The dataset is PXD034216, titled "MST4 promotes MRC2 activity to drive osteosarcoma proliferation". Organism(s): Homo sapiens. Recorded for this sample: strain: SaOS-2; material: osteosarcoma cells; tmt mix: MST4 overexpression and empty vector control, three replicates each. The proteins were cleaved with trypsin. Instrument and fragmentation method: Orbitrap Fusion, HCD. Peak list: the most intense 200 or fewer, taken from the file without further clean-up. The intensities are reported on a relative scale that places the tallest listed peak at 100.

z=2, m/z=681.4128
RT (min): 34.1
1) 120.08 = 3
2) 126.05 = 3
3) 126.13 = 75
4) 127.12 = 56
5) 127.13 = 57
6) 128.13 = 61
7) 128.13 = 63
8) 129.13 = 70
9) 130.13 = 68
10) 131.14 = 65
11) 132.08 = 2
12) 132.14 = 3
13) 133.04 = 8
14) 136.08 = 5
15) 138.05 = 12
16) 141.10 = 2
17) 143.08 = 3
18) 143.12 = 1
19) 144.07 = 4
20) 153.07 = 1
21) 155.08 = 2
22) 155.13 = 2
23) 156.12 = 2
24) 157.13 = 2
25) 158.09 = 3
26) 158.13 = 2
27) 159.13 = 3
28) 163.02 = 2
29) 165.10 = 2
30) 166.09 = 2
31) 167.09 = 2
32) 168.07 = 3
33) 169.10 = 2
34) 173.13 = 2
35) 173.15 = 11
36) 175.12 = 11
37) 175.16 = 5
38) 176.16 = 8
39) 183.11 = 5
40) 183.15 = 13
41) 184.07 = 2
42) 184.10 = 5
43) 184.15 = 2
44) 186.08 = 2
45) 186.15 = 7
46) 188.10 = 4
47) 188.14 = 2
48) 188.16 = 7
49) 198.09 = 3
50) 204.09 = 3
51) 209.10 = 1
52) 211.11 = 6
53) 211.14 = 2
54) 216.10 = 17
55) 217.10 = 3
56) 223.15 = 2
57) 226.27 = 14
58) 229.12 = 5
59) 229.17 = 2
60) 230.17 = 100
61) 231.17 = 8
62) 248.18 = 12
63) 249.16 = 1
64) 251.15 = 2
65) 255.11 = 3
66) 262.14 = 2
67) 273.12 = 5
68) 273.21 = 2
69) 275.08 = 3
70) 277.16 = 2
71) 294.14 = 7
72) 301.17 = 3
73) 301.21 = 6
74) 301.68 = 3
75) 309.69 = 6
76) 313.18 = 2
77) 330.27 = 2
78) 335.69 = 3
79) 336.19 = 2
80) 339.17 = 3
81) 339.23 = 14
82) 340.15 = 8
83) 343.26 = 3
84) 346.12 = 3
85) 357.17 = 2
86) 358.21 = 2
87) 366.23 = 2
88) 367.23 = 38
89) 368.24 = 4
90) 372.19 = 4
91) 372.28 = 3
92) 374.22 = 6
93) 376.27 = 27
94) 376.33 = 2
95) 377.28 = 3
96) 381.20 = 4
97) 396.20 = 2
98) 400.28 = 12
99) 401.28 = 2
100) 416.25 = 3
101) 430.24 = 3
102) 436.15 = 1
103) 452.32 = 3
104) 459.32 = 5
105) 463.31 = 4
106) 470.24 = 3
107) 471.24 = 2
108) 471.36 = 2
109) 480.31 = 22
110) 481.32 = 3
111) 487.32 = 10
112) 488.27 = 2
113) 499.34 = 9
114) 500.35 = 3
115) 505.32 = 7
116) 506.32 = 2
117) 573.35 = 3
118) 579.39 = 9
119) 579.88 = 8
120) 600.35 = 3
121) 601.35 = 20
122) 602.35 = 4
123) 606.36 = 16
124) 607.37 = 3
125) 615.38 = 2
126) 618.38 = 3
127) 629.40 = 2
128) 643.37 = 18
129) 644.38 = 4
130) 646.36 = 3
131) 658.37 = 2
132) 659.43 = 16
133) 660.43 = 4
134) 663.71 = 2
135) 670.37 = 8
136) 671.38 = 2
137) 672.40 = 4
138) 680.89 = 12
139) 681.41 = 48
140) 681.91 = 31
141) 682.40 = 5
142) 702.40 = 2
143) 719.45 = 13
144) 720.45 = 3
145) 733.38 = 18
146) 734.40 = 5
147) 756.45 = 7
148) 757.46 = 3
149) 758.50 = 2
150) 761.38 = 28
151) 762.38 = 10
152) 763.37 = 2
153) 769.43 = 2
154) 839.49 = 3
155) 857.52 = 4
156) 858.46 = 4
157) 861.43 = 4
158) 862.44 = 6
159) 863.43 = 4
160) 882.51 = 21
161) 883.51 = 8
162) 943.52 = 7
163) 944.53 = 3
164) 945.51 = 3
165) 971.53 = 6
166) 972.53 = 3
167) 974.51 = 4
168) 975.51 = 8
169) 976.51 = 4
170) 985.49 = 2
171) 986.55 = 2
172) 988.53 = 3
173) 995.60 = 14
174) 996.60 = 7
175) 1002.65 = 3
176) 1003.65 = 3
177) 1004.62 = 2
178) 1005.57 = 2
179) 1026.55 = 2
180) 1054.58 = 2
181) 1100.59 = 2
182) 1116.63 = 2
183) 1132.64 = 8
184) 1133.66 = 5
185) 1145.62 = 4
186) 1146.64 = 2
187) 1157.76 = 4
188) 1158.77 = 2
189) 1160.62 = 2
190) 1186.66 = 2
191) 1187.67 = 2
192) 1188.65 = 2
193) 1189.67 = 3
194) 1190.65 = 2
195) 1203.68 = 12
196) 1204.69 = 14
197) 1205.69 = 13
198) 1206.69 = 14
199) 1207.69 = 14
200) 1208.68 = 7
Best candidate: (tmt)-HLYLTEK(tmt) [secure]
Molecular formula: C58[13C]8H106N12[15N]2O16 | Precursor mass error: -0.7 ppm | Matched intensity: 54% | Protein match: E3 ubiquitin-protein ligase UBR4 (UBR4, Q5T4S7) | Protein positions: 4094-4100 | Species: Homo sapiens | Observed mass: 1360.811 Da | Stretches of unproven order: none
Fragment assignments: 126.13 -> reporter ion, 127.12 -> reporter ion, 127.13 -> reporter ion, 128.13 -> reporter ion, 128.13 -> reporter ion, 129.13 -> reporter ion, 130.13 -> reporter ion, 131.14 -> reporter ion, 132.14 -> reporter ion iso1, 136.08 -> imm Y, 230.17 -> whole tag, 231.17 -> whole tag iso1, 339.23 -> a1, 367.23 -> b1, 376.27 -> y1, 377.28 -> y1 iso1, 480.31 -> b2, 481.32 -> b2 iso1, 505.32 -> y2, 506.32 -> y2 iso1, 606.36 -> y3, 607.37 -> y3 iso1, 615.38 -> a3, 643.37 -> b3, 672.40 -> p-H2O++, 681.41 -> p++, 719.45 -> y4, 720.45 -> y4 iso1, 756.45 -> b4, 757.46 -> b4 iso1, 839.49 -> b5-H2O, 882.51 -> y5, 883.51 -> y5 iso1, 986.55 -> b6, 995.60 -> y6, 996.60 -> y6 iso1